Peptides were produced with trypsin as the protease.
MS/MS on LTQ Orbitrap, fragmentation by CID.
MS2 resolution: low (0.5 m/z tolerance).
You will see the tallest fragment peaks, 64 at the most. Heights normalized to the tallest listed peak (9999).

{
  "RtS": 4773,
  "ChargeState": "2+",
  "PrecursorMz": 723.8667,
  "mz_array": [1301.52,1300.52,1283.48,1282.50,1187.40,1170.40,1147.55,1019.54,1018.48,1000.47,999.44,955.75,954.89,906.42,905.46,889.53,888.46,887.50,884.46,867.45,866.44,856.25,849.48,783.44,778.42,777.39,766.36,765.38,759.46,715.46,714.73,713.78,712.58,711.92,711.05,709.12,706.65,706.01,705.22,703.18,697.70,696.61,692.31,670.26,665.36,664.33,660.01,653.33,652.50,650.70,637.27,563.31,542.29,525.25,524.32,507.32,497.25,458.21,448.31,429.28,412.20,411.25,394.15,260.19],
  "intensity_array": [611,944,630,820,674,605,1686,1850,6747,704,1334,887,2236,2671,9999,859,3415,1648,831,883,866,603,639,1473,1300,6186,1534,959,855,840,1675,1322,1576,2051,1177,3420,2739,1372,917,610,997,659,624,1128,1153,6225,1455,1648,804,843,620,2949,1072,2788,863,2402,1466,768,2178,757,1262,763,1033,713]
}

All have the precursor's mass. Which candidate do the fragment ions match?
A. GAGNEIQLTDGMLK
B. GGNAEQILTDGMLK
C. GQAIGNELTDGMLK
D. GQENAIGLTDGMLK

Candidate A.

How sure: 0.99
Fragment assignments:
| m/z | ion |
|---|---|
| 260.19 | y2 |
| 411.25 | b5-H2O |
| 412.20 | b5-NH3 |
| 429.28 | b5 |
| 448.31 | y4 |
| 524.32 | b6-H2O |
| 525.25 | b6-NH3 |
| 542.29 | b6 |
| 563.31 | y5 |
| 653.33 | b7-NH3 |
| 660.01 | y12++ |
| 664.33 | y6 |
| 665.36 | y6 13C |
| 670.26 | b7 |
| 714.73 | prec-H2O++ |
| 765.38 | b8-H2O |
| 766.36 | b8-NH3 |
| 777.39 | y7 |
| 778.42 | y7 13C |
| 783.44 | b8 |
| 866.44 | b9-H2O |
| 867.45 | b9-NH3 |
| 884.46 | b9 |
| 887.50 | y8-H2O |
| 888.46 | y8-NH3 |
| 889.53 | y8-NH3 13C |
| 905.46 | y8 |
| 906.42 | y8 13C |
| 999.44 | b10 |
| 1018.48 | y9 |
| 1019.54 | y9 13C |
| 1147.55 | y10 |
| 1170.40 | b12-NH3 |
| 1187.40 | b12 |
| 1300.52 | b13 |
| 1301.52 | b13 13C |